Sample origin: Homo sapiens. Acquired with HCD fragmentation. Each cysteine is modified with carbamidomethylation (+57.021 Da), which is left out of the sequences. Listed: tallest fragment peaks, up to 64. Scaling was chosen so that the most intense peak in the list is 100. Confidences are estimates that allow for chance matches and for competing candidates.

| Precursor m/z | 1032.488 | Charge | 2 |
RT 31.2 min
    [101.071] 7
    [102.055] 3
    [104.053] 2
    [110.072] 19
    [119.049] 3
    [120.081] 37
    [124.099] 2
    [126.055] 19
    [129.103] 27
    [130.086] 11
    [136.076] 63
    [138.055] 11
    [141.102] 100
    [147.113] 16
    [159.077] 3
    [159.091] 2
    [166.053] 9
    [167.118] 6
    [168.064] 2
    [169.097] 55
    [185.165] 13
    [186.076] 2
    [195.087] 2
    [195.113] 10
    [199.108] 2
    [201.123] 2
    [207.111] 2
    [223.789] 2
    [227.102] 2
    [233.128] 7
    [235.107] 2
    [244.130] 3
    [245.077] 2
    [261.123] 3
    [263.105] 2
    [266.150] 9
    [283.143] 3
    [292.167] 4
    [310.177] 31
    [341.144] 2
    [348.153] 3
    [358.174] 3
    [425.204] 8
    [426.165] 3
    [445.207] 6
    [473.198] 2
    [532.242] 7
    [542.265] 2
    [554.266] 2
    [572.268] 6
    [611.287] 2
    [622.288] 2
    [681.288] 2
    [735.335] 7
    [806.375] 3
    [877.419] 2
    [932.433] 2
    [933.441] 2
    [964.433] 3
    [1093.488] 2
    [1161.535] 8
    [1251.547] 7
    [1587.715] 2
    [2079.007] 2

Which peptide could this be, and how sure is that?
APPPYSSISAESAAYFDYK [very high]

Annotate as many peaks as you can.
102.055 is imm E; 120.081 is imm F; 129.103 is y1-H2O; 130.086 is y1-NH3; 136.076 is imm Y; 141.102 is a2; 147.113 is y1; 159.077 is int SA; 167.118 is int PP-CO; 169.097 is b2; 195.113 is int PP; 201.123 is int SI; 207.111 is int AY-CO; 233.128 is int PY-CO; 235.107 is int AY; 261.123 is int PY; 263.105 is int FD; 266.150 is b3; 292.167 is y2-H2O; 310.177 is y2; 348.153 is int PYS; 425.204 is y3; 426.165 is int YFD; 445.207 is int PPYS; 532.242 is int PPYSS; 542.265 is int PPPYS; 554.266 is y4-H2O; 572.268 is y4; 735.335 is y5; 806.375 is y6; 877.419 is y7; 964.433 is y8; 1093.488 is y9; 1251.547 is y11

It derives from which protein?
NEDD4 family-interacting protein 1 (NDFIP1, Q9BT67), residues 38 to 56.

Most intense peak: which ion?
m/z 141.102 is labelled a2, which refers to the first 2 residues (AP), charge 1+, minus CO.

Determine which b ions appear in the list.
b2 and b3.

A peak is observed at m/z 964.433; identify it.
m/z: 964.433 | Ion: y8 | Description: the last 8 residues (SAAYFDYK), charge 1+